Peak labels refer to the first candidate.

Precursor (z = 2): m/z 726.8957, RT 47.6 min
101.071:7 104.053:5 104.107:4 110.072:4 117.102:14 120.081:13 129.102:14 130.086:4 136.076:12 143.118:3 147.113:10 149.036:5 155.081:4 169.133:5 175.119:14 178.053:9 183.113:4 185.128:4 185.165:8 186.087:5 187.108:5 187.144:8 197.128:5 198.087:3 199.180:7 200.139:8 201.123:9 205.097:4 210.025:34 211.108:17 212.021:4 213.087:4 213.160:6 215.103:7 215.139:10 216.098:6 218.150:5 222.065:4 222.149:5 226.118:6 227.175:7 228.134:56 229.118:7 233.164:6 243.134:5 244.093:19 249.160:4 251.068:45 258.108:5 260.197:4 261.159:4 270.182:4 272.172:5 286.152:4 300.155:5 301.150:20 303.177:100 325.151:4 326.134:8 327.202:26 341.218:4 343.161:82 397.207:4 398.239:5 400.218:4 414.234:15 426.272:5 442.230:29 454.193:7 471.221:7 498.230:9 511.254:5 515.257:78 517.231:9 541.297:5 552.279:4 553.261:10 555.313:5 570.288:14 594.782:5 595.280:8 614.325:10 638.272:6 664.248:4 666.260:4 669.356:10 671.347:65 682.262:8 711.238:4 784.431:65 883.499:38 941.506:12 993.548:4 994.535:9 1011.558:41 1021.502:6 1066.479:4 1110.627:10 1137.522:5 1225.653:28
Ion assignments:
  101.071 immonium Q
  169.133 int(VP-28)
  175.119 y1
  185.165 int(VI-28)
  187.108 int(DV-28)
  197.128 int(VP)
  200.139 a2
  211.108 b2-17
  213.087 int(PD)
  213.160 int(VI)
  215.103 int(DV)
  216.098 int(QD-28)
  228.134 b2
  244.093 int(QD)
  270.182 int(VIG)
  286.152 y2-17
  303.177 y2
  325.151 b3-18
  326.134 b3-17
  327.202 int(VQV)
  341.218 int(QVI)
  343.161 b3
  398.239 int(QVIG)
  414.234 a4
  442.230 b4
  471.221 int(QDVQ)
  498.230 y4-17
  515.257 y4
  552.279 b5-18
  553.261 b5-17
  570.288 b5
  614.325 y5
  669.356 b6
  671.347 y6
  784.431 y7
  883.499 y8
  993.548 y9-18
  994.535 y9-17
  1011.558 y9
  1110.627 y10
  1225.653 y11
Proposed peptides:
  VQDVQVIGVPDQR - high
Theoretical neutral mass: 1451.7732 Da; Error: +2.5 ppm; Explained intensity: 66%; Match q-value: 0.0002; From protein: Medium-chain acyl-CoA ligase ACSF2, mitochondrial (PLOB_00042775, A0ABN8MYQ4); Protein positions: 532-544; Species: Porites lobata; Measured neutral mass: 1451.777 Da; Stretches of unproven order: V1-Q2, P10-D11

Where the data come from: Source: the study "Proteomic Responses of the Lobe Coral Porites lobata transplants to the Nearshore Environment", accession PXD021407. organism=Porites lobata. Sample details: material: coral fragment; extract: host S9 post-mitochondrial protein fraction, tryptic digest. Proteolysis: trypsin. Measured on Q Exactive (HCD).